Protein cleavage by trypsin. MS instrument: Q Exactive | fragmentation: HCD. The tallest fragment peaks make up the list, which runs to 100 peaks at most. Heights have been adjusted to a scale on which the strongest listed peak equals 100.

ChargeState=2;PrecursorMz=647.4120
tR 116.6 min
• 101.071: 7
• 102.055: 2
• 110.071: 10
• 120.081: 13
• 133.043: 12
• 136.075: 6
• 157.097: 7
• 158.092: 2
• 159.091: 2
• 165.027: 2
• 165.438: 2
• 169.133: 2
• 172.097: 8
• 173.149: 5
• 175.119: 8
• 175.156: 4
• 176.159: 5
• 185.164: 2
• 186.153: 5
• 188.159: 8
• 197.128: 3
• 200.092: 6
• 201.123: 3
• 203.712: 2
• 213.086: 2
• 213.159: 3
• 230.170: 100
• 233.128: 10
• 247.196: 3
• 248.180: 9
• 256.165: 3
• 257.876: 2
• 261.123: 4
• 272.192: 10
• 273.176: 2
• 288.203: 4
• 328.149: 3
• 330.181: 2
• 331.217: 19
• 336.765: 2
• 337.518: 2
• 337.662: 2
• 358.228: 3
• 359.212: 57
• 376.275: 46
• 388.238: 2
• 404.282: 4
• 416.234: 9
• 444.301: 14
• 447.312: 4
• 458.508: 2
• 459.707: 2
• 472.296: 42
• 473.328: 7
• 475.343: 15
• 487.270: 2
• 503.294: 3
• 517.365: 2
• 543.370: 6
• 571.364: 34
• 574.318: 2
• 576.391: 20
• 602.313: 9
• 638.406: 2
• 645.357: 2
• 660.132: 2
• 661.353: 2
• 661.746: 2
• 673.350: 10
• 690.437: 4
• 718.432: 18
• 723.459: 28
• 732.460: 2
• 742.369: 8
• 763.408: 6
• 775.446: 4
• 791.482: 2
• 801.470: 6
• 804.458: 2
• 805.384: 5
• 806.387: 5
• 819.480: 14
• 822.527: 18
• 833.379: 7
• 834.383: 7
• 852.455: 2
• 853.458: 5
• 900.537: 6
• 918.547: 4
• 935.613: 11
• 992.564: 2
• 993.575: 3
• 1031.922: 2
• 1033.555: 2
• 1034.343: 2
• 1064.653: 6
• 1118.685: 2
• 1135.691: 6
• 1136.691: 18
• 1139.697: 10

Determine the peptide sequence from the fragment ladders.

The 2+ precursor ion, m/z 647.4120, has neutral mass 1292.809 Da.

The y-ion series, read from the C-terminus, with a start of 19.018 (water plus a proton):
y1 376.275: +357.257 = K(+229.16)
y2 475.343: +99.068 = V
y3 576.391: +101.048 = T
y4 723.459: +147.068 = F
y5 822.527: +99.068 = V
y6 935.613: +113.086 = L/I
Difference between MH+ and the last y ion: 358.20 = E with the terminal +229.16

For the b series, read from the N-terminus and start from a proton (1.007):
b1 359.212: +358.205 = E with the terminal +229.16
b2 472.296: +113.084 = L/I
b3 571.364: +99.068 = V
b4 718.432: +147.068 = F
b5 819.480: +101.048 = T
b6 918.547: +99.067 = V
Gap between the last b ion and the whole peptide (MH+, less water): 357.26 = K(+229.16)

The peptide assignment is (tmt)-EIVFTVK(tmt), for which the calculated mass is 1292.811 Da. Caveat: nothing in these steps tells L from I.

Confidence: near certain
Matched peaks: Imm-E 102.055; Imm-F 120.081; int(IV-CO) 185.164; int(TV) 201.123; int(IV) 213.159; whole tag 230.170; a1 331.217; b1 359.212; y1 376.275; a2 444.301; b2 472.296; y2 475.343; a3 543.370; b3 571.364; y3 576.391; precursor-H2O^2 638.406; a4 690.437; b4 718.432; y4 723.459; a5 791.482; b5-H2O 801.470; b5 819.480; y5 822.527; b6-H2O 900.537; b6 918.547; y6 935.613